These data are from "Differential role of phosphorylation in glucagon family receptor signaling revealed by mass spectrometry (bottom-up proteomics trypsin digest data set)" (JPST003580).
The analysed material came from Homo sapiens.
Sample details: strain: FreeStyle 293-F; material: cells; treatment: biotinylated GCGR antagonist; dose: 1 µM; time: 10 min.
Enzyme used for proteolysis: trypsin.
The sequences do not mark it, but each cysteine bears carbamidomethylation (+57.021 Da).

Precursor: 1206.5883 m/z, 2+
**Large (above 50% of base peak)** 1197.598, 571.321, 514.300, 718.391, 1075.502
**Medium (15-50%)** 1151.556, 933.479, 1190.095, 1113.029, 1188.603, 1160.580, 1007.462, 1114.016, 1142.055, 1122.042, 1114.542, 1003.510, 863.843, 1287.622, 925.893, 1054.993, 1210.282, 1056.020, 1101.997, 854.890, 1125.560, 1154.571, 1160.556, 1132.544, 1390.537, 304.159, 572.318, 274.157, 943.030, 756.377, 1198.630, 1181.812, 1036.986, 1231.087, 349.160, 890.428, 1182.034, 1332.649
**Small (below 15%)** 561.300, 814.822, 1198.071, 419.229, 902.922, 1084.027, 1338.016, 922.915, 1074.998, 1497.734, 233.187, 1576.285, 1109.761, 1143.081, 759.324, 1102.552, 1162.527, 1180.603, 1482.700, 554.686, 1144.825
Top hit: SPYVSNELLEEAFSQFGPIER [very high]
Calculated monoisotopic mass: 2411.1645 Da
Precursor mass error: -1.0 ppm
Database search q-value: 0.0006
Source protein: Splicing factor, proline- and glutamine-rich (SFPQ, P23246)
Residues: 379-399
Organism: Homo sapiens
Cleavage: one end was not made by the enzyme
Annotation: y2 at 304.159, y4 at 514.300, y5 at 571.321, y6 at 718.391, y8 at 933.479, y19++ at 1114.542, b8 at 890.428, b9 at 1003.510, b10 at 1132.544, b12 at 1332.649, y20-NH3++ at 1154.571, b7-H2O at 759.324, parent-H2O++ at 1197.598, parent-NH3++ at 1198.071